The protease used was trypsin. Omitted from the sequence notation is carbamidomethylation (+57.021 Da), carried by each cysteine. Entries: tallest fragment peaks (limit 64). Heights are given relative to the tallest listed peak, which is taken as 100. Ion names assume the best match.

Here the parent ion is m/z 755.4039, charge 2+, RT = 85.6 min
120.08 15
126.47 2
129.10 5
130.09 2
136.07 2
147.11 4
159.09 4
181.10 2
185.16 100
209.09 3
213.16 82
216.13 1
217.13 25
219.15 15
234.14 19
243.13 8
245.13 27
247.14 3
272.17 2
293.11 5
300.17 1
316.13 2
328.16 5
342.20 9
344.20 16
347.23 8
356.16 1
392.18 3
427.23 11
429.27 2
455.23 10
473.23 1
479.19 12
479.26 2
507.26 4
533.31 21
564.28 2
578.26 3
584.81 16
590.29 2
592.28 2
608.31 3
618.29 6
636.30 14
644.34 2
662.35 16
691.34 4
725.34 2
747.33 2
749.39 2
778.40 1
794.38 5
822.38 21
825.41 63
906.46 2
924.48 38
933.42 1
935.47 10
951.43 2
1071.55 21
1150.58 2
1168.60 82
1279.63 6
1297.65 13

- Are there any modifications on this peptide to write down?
  No reportable modification.

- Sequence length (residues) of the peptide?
  Length: 12 residues.

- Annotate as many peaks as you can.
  {"y1-H2O": 129.10, "y1-NH3": 130.09, "immonium Y": 136.07, "y1": 147.11, "immonium W": 159.09, "a2": 185.16, "b2": 213.16, "y2-H2O": 216.13, "int(PF-CO)": 217.13, "int(FV-CO)": 219.15, "y2": 234.14, "int(LE)": 243.13, "int(PF)": 245.13, "int(FV)": 247.14, "int(WI-CO)": 272.17, "int(YE)": 293.11, "int(WI)": 300.17, "int(EW)": 316.13, "b3": 342.20, "int(PFV)": 344.20, "y3": 347.23, "int(VYE)": 392.18, "int(YEW)": 479.19, "int(PFVY)": 507.26, "y4": 533.31, "int(VYEW)": 578.26, "y9++": 584.81, "int(YEWI)": 592.28, "int(PFVYE)": 636.30, "y5-H2O": 644.34, "y5": 662.35, "int(PFVYEW)": 822.38, "y6": 825.41, "y7-H2O": 906.46, "y7": 924.48, "y8": 1071.55, "y9": 1168.60, "y10-H2O": 1279.63, "y10": 1297.65}

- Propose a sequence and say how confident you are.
  #1 VLEPFVYEWISK: 99%

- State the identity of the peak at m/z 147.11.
  At m/z 147.11: y1, corresponding to the last residue (K), charge 1+.

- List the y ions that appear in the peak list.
  y1, y2, y3, y4, y5, y6, y7, y8, y9 and y10.